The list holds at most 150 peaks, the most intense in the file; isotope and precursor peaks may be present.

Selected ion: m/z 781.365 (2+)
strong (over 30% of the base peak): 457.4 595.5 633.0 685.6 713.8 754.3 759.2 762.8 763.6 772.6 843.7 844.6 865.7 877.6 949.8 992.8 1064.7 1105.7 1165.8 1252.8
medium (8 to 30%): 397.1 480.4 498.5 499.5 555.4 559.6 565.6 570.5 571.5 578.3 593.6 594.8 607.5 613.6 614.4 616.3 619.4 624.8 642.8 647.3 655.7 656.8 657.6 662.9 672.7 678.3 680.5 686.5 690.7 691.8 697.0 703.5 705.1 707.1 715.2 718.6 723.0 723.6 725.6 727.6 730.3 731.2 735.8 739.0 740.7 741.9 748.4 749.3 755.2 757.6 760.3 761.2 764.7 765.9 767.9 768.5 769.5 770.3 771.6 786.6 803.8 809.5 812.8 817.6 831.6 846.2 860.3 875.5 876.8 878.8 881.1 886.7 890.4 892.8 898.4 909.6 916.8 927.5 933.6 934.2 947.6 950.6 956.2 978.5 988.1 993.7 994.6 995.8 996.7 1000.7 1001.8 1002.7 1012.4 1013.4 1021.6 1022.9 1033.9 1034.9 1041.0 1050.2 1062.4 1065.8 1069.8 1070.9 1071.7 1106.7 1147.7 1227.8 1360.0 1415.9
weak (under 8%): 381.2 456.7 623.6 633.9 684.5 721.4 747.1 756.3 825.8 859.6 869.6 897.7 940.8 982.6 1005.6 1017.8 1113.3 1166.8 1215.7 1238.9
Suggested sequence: (pyro)-QWVTDYTDIFYK (very strong, 99%)
Monoisotopic mass: 1560.7137 Da
Intensity explained: 29%
Bond coverage: 10 of 11
Explained peaks: 772.6 [precursor-H2O++], 949.8 [y7+], 457.4 [y3+], 1105.7 [b9+], 1165.8 [y9+], 595.5 [b5-H2O+], 1064.7 [y8+], 633.0 [y10++], 685.6 [y5+], 1252.8 [b10+], 877.6 [b7+], 498.5 [b4+], 1415.9 [b11+], 613.6 [b5+], 1106.7 [b9+ 13C], 950.6 [y7+ 13C], 570.5 [y4+], 1065.8 [y8+ 13C], 480.4 [b4-H2O+], 499.5 [b4+ 13C], 686.5 [y5+ 13C], 786.6 [y6+], 614.4 [b5+ 13C], 878.8 [b7+ 13C], 1166.8 [y9+ 13C], 859.6 [b7-H2O+]

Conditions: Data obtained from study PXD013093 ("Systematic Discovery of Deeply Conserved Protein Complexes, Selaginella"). Taxon: Selaginella moellendorffii. Sample details: run type: fraction series; material: green tissue; extract: native protein extract, size exclusion chromatography; fraction: SEC fraction 12. Proteolysis was carried out with trypsin. Acquisition instrument: Orbitrap Fusion Lumos. Fragments were measured at unit resolution, so match them within 0.5 m/z.